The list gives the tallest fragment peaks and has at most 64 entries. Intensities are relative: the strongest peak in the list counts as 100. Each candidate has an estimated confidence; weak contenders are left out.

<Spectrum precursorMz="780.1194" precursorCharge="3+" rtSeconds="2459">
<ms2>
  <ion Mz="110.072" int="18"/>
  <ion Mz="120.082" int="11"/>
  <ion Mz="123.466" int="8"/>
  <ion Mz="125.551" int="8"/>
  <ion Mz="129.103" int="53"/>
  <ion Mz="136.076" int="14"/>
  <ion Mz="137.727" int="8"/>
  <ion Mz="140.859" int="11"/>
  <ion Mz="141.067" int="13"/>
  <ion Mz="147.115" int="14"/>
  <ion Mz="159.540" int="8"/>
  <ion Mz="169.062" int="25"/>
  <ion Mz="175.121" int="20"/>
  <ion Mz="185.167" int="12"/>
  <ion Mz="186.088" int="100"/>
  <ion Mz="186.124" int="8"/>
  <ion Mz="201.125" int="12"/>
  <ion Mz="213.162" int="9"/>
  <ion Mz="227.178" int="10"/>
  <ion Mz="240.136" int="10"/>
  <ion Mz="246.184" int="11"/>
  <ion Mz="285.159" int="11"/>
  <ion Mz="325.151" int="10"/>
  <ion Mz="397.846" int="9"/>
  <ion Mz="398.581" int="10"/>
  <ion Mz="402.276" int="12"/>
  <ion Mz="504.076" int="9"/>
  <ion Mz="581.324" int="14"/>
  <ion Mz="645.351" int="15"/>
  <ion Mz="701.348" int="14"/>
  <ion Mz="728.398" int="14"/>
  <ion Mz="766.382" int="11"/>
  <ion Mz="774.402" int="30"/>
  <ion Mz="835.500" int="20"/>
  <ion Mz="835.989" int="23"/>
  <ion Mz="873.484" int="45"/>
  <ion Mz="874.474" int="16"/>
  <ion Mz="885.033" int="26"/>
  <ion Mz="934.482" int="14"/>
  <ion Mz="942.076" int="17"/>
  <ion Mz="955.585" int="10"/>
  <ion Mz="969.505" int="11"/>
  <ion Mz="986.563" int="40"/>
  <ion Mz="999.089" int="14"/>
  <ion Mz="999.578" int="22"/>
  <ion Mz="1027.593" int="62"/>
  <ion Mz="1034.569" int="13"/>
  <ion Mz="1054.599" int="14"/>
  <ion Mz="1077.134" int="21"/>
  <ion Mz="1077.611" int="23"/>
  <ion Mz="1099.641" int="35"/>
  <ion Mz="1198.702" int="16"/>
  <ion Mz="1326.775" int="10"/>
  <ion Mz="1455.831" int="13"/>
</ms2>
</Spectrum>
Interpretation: ANVGDIVTIEKVLLVEQDGVVK
Match confidence: 0.99
Mods: none
Chemical formula: C104H180N26O34
Monoisotopic mass: 2337.3155 Da
Precursor error: +8.9 ppm
Share of listed intensity explained: 62%
Bonds covered: 16 of 21
Organism: Acididesulfobacillus acetoxydans
Observed mass: 2337.336 Da
Residues the ladder does not order: A1-N2, D5-I6, T8-I9, Q17-D18, G19-V20
Peak identities: b2 at 186.09 | y19++ at 1027.59 | y1-H2O at 129.10 | y8 at 873.48 | y9 at 986.56 | y10 at 1099.64 | y7 at 774.40 | y16++ at 885.03 | b2-NH3 at 169.06 | y20++ at 1077.13 | y15++ at 835.50 | y11 at 1198.70 | y6 at 645.35 | y18++ at 999.09 | y1 at 147.12 | y13 at 1455.83 | y4 at 402.28 | internal IV-CO at 185.17 | internal VT at 201.13 | b3 at 285.16 | y2 at 246.18 | internal LL at 227.18 | b4-NH3 at 325.15 | y12 at 1326.78 | internal IV at 213.16

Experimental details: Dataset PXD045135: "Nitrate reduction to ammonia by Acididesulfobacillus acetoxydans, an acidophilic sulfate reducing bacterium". Source species: Acididesulfobacillus acetoxydans. Sample conditions: strain: DSM 29876; material: cells; medium: anoxic basal medium with glycerol and yeast extract; time: mid-exponential phase; treatment: nitrate as electron acceptor (20 mM nitrate). Enzyme: trypsin. The measurements used Orbitrap Exploris 480 as the mass spectrometer and HCD for fragmentation.